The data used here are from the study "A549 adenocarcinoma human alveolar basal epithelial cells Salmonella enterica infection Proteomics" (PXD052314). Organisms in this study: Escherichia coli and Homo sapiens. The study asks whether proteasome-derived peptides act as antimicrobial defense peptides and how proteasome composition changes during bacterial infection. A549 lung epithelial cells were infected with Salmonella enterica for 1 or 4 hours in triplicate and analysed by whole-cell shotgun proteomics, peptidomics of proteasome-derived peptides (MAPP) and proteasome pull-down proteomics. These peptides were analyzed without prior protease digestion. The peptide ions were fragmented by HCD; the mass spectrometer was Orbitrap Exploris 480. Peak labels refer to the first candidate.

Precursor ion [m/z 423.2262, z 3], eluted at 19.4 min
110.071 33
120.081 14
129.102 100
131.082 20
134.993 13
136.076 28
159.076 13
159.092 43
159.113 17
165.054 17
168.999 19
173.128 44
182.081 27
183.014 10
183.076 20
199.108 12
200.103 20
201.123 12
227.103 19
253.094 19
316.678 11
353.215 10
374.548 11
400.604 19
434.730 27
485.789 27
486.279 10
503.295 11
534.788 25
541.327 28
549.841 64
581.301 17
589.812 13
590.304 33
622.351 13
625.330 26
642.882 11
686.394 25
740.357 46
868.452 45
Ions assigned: y1+ at 182.081; y5+ at 625.330; y6+ at 740.357; y7+ at 868.452; y7++ at 434.730; y9++ at 534.788; b2+ at 200.103; y10-H2O++ at 589.812; y10-NH3++ at 590.304; b2-NH3+ at 183.076; immonium Y at 136.076
Rank 1: AQTVKDSRTVY, near certain
Monoisotopic mass: 1266.6568 Da
Precursor error: -0.0 ppm
Cleavages seen: 5 of 10
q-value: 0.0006
Organism: Homo sapiens
Observed mass: 1266.657 Da